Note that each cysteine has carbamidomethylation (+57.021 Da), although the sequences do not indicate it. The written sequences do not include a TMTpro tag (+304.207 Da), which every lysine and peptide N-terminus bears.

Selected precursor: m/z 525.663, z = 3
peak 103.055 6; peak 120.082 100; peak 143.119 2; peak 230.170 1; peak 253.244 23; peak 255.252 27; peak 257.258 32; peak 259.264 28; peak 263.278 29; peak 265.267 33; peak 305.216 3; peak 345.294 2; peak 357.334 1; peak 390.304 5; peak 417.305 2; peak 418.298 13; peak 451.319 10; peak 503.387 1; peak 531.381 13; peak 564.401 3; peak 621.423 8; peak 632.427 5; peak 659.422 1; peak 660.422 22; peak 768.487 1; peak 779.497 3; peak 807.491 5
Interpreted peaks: 451.319 [y1 +K]; 564.401 [y2 +L]; 621.423 [y3 +G]; 768.487 [y4 +F]; 418.298 [b1 +I]; 531.381 [b2 +L]; 660.422 [b3 +E]; 807.491 [b4 +F]; 390.304 [a1]; 503.387 [a2]; 632.427 [a3]; 779.497 [a4]; 120.082 [F immonium]; 305.216 [tag ion]
Leading candidate: ILEFFGLK
Estimated confidence: very strong, 99%
Modifications: only the fixed ones
Elemental formula: C65[13C]14H125N11[15N]4O17
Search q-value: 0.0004
Observed mass: 1573.967 Da

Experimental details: The analysed material came from Cricetulus griseus. Sample conditions: run type: fraction series; strain: CHO-K1 GS; material: cells; extract: tryptic peptides, high pH reversed-phase fraction; fraction: fraction 4. Protease: trypsin. Analysis was carried out on timsTOF Pro.